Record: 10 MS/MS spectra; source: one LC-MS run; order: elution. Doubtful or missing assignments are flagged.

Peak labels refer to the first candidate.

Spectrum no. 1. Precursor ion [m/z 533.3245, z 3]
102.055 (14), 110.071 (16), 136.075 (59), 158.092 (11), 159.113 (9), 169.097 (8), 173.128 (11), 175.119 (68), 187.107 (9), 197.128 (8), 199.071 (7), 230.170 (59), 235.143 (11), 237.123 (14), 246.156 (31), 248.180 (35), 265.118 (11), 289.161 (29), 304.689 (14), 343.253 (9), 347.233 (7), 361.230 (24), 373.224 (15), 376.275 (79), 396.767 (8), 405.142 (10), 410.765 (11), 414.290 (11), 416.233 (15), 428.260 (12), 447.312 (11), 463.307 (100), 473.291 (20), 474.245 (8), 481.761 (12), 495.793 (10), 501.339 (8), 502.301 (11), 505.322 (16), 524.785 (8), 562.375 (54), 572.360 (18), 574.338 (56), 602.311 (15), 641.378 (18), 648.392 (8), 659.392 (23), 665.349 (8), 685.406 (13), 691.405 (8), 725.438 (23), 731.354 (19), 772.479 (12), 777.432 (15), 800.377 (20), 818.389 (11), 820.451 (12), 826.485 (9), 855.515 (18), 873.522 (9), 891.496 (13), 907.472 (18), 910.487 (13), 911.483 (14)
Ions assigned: 136.08: Imm-Y | 230.17: whole tag | 376.28: y1 | 428.26: b6-H2O^2+ | 463.31: y2 | 473.29: b2 | 562.38: y3 | 572.36: b3 | 641.38: b4-H2O | 659.39: b4 | 725.44: y4 | 772.48: b5 | 826.49: y5 | 855.52: b6-H2O | 873.52: b6
Match: K[TMT6plex]DVSLTYVSK[TMT6plex]
Est. probability: 0.90
Other contenders: [TMT6plex]-KDVSLTYVSK[TMT6plex] (0.05)
The fragments leave the site open.
Formula: C67[13C]8H126N14[15N]2O21
Precursor mass error: +1.5 ppm
Protein: Uncharacterized protein (DQK91_10590, A0A6P1ZGX4)
Protein's organism: Oceanidesulfovibrio marinus

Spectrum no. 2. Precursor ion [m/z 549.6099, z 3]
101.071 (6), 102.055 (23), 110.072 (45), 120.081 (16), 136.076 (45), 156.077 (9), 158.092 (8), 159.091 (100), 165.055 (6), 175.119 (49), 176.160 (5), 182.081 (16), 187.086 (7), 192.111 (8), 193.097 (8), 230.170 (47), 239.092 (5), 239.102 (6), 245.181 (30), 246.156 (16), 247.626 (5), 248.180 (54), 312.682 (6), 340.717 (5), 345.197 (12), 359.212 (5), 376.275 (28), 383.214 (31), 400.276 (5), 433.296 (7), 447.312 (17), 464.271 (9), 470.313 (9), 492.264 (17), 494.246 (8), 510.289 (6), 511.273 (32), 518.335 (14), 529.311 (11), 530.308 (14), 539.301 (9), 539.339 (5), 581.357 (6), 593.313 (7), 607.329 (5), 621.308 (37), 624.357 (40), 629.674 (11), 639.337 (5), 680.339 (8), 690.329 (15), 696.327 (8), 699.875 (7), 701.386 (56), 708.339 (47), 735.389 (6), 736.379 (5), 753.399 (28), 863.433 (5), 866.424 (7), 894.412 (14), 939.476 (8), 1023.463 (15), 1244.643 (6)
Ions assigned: 101.07: Imm-Q | 102.06: Imm-E | 110.07: Imm-H | 120.08: Imm-F | 158.09: y1-NH3 | 159.09: Imm-W | 175.12: y1 | 192.11: y3^2+ | 230.17: whole tag | 246.16: y2 | 247.63: y4-NH3^2+ | 312.68: y5^2+ | 345.20: b1 | 383.21: y3 | 464.27: a2 | 492.26: b2 | 494.25: y4-NH3 | 511.27: y4 | 593.31: a3 | 607.33: y5-NH3 | 621.31: b3 | 624.36: y5 | 690.33: b4-H2O | 708.34: b4 | 735.39: y6-H2O | 736.38: y6-NH3 | 753.40: y6 | 866.42: a5 | 894.41: b5 | 939.48: y7 | 1023.46: b6
Match: [TMT6plex]-DFQ[Deamidated]SWELQHAR
Est. probability: 0.99
Formula: C71[13C]4H108N19[15N]O22
Precursor mass error: +1.6 ppm
Protein: Universal stress protein (DQK91_15740, A0A6P1ZDY6)
Protein's organism: Oceanidesulfovibrio marinus

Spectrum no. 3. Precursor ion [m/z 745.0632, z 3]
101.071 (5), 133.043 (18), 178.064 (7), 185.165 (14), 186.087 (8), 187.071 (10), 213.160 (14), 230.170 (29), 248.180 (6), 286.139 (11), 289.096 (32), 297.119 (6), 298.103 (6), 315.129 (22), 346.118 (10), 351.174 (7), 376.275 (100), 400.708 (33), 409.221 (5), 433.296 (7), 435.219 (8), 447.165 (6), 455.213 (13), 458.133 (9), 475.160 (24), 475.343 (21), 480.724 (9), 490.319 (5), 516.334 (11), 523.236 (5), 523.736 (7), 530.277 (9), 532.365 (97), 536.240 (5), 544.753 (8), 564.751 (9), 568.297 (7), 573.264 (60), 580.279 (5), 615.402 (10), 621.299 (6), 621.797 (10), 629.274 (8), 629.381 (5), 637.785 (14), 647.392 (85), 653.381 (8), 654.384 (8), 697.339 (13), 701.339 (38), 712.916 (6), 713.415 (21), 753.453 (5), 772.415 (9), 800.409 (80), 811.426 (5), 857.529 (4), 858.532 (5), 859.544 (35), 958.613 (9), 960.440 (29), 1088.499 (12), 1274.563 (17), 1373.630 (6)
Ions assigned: 101.07: Imm-Q | 133.04: Imm-C(cam) | 185.17: int. VL-CO | 186.09: int. AN | 187.07: int. GE | 213.16: int. VL | 230.17: whole tag | 286.14: int. GEV | 289.10: int. C[Carbamidomethyl]Q | 297.12: int. QGE-H2O | 315.13: int. QGE | 346.12: int. C[Carbamidomethyl]QG | 376.28: y1 | 475.16: int. C[Carbamidomethyl]QGE | 475.34: y2 | 530.28: b3 | 532.37: y3 | 629.38: y4-H2O | 647.39: y4 | 701.34: b5 | 772.42: a6 | 800.41: b6 | 859.54: y6 | 958.61: y7 | 960.44: b7 | 1088.50: b8 | 1274.56: b10 | 1373.63: b11
Match: [TMT6plex]-DANGNVC[Carbamidomethyl]QGEVLVDGVK[TMT6plex] isolated at M+1
Est. probability: 0.99
Formula: C88[13C]8H160N24[15N]2O32S

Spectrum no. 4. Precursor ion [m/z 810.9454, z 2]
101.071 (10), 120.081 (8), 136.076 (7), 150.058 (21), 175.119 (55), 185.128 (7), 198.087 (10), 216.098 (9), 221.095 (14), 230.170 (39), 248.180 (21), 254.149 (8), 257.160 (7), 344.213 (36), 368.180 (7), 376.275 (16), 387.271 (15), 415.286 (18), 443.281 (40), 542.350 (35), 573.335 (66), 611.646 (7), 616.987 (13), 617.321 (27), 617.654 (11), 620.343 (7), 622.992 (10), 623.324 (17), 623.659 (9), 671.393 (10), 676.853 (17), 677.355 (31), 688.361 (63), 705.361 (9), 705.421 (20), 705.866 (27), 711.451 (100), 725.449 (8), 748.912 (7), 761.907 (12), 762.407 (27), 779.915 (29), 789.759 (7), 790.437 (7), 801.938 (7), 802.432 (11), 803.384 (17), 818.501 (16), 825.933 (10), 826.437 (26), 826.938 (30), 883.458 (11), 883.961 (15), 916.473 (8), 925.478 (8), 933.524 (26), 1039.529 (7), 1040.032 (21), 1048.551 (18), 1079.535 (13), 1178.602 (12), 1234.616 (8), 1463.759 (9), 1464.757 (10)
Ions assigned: 136.08: Imm-Y | 175.12: y1 | 230.17: whole tag | 257.16: y2-NH3 | 344.21: b1 | 387.27: y3 | 415.29: a2 | 443.28: b2 | 542.35: b3 | 573.34: y5 | 688.36: y6 | 801.94: precursor-H2O^2+ | 802.43: precursor-NH3^2+ | 803.38: y7 | 818.50: b5 | 916.47: y8 | 933.52: b6 | 1048.55: b7 | 1079.54: y9 | 1178.60: y10 | 1234.62: b9
Match: [TMT6plex]-NVVYLN[Deamidated]DGELVR
Est. probability: 0.99
Formula: C69[13C]4H118N17[15N]O23
Precursor mass error: +2.5 ppm
Protein: Glutamine--fructose-6-phosphate aminotransferase [isomerizing] (glmS, A0ABX6NHY8)
Protein's organism: Oceanidesulfovibrio marinus

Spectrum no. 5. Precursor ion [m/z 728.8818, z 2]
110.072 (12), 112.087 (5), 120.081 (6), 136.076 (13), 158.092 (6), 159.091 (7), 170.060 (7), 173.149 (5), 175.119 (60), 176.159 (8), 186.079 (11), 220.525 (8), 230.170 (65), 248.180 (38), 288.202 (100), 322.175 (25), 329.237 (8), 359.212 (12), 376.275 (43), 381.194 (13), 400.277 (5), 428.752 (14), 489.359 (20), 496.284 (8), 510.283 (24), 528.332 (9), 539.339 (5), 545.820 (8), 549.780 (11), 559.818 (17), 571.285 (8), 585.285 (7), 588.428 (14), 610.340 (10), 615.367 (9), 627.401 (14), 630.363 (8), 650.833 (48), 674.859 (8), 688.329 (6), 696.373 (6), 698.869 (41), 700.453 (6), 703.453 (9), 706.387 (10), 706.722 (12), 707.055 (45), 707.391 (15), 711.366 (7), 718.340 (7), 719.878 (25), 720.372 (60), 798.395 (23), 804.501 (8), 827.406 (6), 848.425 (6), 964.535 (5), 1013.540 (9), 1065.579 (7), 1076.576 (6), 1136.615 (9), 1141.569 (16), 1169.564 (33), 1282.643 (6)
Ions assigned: 112.09: Imm-R-NH3 | 120.08: Imm-F | 158.09: y1-NH3 | 175.12: y1 | 230.17: whole tag | 288.20: y2 | 381.19: b1 | 585.29: b3 | 630.36: y5 | 719.88: precursor-H2O^2+ | 720.37: precursor-NH3^2+ | 827.41: b5 | 1076.58: y9 | 1141.57: a8 | 1169.56: b8 | 1282.64: b9
Match: [TMT6plex]-EFGIEVNEIR, carrying a sodium ion in place of a proton (+21.982 Da) at an undetermined site
Est. probability: 0.90
Protein: Small ribosomal subunit protein uS3 (rpsC, A0A6P1ZF95)
Protein's organism: Oceanidesulfovibrio marinus

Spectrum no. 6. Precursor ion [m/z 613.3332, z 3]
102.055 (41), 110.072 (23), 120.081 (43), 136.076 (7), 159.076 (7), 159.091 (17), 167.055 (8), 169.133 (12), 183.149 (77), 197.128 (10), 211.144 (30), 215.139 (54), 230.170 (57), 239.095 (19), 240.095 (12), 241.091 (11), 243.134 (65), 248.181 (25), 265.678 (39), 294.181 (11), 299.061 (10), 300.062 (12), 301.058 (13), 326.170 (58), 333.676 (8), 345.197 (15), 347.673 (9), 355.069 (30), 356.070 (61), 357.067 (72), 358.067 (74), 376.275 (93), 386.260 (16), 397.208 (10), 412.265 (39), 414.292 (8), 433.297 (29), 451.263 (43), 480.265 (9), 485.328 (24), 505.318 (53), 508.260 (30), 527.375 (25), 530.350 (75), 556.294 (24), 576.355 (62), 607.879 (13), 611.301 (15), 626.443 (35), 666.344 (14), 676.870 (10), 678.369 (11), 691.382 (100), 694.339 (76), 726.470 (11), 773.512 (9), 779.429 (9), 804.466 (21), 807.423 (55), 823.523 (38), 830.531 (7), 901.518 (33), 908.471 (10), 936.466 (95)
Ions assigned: 102.06: Imm-E | 136.08: Imm-Y | 159.09: Imm-W | 230.17: whole tag | 326.17: int. PLD | 345.20: b1 | 376.28: y1 | 397.21: int. PLDA | 451.26: y6^2+ | 480.27: a2 | 505.32: y2 | 508.26: b2 | 576.36: y3 | 666.34: a3 | 691.38: y4 | 694.34: b3 | 779.43: a4 | 804.47: y5 | 807.42: b4 | 901.52: y6 | 908.47: a5 | 936.47: b5
Match: [TMT6plex]-DYWLEPLDAEK[TMT6plex] isolated at M+1
Est. probability: 0.99
Formula: C80[13C]8H131N15[15N]2O25

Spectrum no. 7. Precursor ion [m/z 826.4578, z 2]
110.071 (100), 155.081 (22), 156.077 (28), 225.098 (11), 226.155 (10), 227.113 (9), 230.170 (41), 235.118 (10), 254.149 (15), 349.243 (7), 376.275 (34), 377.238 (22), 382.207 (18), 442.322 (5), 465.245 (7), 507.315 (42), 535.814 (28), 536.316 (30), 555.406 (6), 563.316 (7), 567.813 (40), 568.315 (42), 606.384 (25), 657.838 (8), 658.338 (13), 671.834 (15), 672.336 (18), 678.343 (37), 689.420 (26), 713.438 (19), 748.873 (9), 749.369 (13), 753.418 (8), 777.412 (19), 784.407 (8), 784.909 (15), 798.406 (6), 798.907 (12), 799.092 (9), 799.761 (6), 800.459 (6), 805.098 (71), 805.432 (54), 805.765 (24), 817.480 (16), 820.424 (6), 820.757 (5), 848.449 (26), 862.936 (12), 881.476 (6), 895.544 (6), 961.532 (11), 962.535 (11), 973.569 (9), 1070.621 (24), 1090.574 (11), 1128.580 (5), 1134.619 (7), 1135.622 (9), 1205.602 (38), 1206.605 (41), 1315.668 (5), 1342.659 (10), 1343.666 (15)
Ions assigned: 110.07: Imm-H | 156.08: y1 | 227.11: y2 | 230.17: whole tag | 442.32: b2 | 555.41: b3 | 895.54: b7
Match: [TMT6plex]-VLLGPADLSQMAAH
Est. probability: 0.30
Other contenders: anything else (0.70)

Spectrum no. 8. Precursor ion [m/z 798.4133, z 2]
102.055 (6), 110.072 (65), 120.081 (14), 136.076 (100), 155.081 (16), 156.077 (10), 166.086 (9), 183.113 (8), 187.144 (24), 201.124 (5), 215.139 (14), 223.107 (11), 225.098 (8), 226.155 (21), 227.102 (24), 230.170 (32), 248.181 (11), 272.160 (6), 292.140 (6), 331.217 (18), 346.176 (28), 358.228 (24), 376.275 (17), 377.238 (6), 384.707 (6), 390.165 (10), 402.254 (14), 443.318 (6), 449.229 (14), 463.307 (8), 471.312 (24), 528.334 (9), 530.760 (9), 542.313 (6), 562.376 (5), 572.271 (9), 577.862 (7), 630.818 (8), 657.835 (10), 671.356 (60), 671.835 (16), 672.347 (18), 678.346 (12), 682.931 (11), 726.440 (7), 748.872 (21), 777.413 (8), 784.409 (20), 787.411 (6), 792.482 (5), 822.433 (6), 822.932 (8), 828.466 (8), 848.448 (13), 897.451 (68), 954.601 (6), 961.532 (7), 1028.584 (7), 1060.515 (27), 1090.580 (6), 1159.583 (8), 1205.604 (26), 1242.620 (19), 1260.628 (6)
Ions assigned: 102.06: Imm-E | 120.08: Imm-F | 136.08: Imm-Y | 166.09: y1 | 223.11: y2 | 230.17: whole tag | 272.16: int. TIG | 331.22: b1 | 390.17: int. PEY | 542.31: b3 | 671.36: b4 | 897.45: b6 | 1060.52: b7 | 1159.58: b8 | 1242.62: b9-H2O | 1260.63: b9
Match: [TMT6plex]-TPNEPEYVTIGF
Est. probability: 0.99
Formula: C71[13C]4H111N14[15N]O23
Precursor mass error: +2.4 ppm
Protein: Argininosuccinate synthase (argG, A0A6P1ZFM9)
Protein's organism: Oceanidesulfovibrio marinus

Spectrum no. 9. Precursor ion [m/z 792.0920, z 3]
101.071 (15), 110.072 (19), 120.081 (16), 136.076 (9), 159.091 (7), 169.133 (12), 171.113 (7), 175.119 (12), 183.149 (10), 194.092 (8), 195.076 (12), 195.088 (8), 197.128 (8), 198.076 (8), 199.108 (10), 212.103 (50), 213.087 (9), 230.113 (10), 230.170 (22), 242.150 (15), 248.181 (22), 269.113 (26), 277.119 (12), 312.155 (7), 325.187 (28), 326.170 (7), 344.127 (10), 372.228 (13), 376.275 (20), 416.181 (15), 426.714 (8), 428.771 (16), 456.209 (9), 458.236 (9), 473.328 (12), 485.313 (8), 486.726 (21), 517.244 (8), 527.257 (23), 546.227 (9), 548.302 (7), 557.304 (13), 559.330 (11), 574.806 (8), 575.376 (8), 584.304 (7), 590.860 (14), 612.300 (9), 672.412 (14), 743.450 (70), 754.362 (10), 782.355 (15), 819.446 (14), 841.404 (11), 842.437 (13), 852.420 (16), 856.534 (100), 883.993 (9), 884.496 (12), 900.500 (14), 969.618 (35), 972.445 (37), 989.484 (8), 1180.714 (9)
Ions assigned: 101.07: Imm-Q | 120.08: Imm-F | 175.12: y1 | 230.17: whole tag | 458.24: y4 | 557.30: y5 | 575.38: b3 | 819.45: b5 | 842.44: y8
Match: [TMT6plex]-VFVDELDTLAAQGIDVGPER isolated at M+1
Est. probability: 0.80
Other contenders: anything else (0.20)

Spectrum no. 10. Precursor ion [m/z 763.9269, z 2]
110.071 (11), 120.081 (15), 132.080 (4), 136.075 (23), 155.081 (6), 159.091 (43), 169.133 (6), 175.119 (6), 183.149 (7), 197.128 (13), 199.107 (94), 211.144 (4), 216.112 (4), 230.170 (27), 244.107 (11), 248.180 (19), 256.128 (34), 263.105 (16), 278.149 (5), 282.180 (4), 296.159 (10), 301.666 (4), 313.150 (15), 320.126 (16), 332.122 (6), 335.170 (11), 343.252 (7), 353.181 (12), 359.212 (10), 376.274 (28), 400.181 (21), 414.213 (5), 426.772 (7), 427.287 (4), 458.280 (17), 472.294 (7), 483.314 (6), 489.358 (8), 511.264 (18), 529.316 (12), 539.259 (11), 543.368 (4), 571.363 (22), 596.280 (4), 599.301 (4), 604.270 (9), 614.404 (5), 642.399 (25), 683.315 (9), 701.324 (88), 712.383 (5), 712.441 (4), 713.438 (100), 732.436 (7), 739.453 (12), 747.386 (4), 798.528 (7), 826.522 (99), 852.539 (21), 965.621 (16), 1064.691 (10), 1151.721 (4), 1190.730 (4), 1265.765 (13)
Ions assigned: 159.09: Imm-W | 230.17: whole tag | 256.13: int. PTG | 278.15: int. PPT-H2O | 282.18: int. ALP | 296.16: int. PPT | 353.18: int. PPTG | 359.21: b1 | 472.29: b2 | 529.32: b3 | 539.26: int. PPTGW | 596.28: int. PPTGWG | 604.27: y6 | 614.40: a4 | 642.40: b4 | 683.32: y7-H2O | 701.32: y7 | 713.44: b5 | 798.53: a6 | 826.52: b6
Match: [TMT6plex]-ELGLALPPTGWGS
Est. probability: 0.99
Formula: C68[13C]4H112N15[15N]O20
Precursor mass error: +3.2 ppm
Protein: Adenylosuccinate lyase (DQK91_02565, A0A6P1ZM09)
Protein's organism: Oceanidesulfovibrio marinus

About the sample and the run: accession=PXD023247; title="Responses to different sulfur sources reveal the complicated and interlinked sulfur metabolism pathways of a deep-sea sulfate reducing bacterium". Sample from Oceanidesulfovibrio marinus. The sample: run type: fraction series; strain: CS1; material: cells. Digested with trypsin. Acquisition details: instrument Q Exactive Plus, fragmentation HCD.